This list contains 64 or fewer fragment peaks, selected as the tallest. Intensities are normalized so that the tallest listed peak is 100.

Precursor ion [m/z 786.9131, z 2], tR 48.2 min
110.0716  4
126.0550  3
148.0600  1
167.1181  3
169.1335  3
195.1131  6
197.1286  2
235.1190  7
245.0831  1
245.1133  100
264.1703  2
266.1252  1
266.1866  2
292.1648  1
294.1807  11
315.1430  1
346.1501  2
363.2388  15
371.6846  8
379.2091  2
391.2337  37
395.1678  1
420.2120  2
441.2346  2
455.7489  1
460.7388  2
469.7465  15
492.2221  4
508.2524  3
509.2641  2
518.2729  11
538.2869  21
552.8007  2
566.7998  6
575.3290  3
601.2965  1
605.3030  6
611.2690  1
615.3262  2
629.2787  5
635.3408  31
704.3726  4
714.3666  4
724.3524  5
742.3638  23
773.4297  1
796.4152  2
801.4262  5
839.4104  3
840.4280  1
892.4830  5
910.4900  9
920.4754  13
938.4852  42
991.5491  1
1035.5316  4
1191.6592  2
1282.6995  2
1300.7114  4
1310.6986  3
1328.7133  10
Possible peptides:
1. HPEGAHLPVPPPVPE, 99%
Mods: none
Chemical formula: C73H109N19O20
Calculated mass: 1571.8096 Da
Precursor error: +1.3 ppm
Bonds covered: 11 of 14
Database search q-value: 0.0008
Source protein: Pupal cuticle protein Edg-78E (HERILL_LOCUS13156, A0A7R8V1D0)
Species: Hermetia illucens
Annotation: 148.0600 = y1 | 245.1133 = y2 | 441.2346 = y4 | 538.2869 = y5 | 635.3408 = y6 | 235.1190 = b2 | 492.2221 = b5 | 629.2787 = b6 | 742.3638 = b7 | 371.6846 = b7(2+) | 839.4104 = b8 | 420.2120 = b8(2+) | 938.4852 = b9 | 469.7465 = b9(2+) | 1035.5316 = b10 | 518.2729 = b10(2+) | 566.7998 = b11(2+) | 615.3262 = b12(2+) | 1328.7133 = b13 | 1191.6592 = y12-H2O | 346.1501 = b3-H2O | 611.2690 = b6-H2O | 724.3524 = b7-H2O | 920.4754 = b9-H2O | 460.7388 = b9-H2O(2+) | 509.2641 = b10-H2O(2+) | 1310.6986 = b13-H2O | 714.3666 = a7 | 910.4900 = a9 | 1300.7114 = a13 | 167.1181 = int(PP-CO) | 169.1335 = int(PV-CO) | 195.1131 = int(PP) | 197.1286 = int(PV) | 266.1252 = int(GAH) | 292.1648 = int(PPP) | 294.1807 = int(PVP) | 379.2091 = int(GAHL) | 391.2337 = int(PVPP) | 395.1678 = int(EGAH) | 605.3030 = int(PEGAHL) | 110.0716 = imm(H)

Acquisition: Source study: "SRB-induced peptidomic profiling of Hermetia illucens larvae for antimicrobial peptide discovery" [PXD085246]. The material is from Hermetia illucens. Sample conditions: material: whole larvae; time: fifth-instar larvae, 24 h after challenge; treatment: untreated control; extract: 8 M urea lysate, ultrafiltration filtrate (peptides). No protease was used to prepare these peptides. The measurements used Q Exactive HF-X as the mass spectrometer and HCD for fragmentation.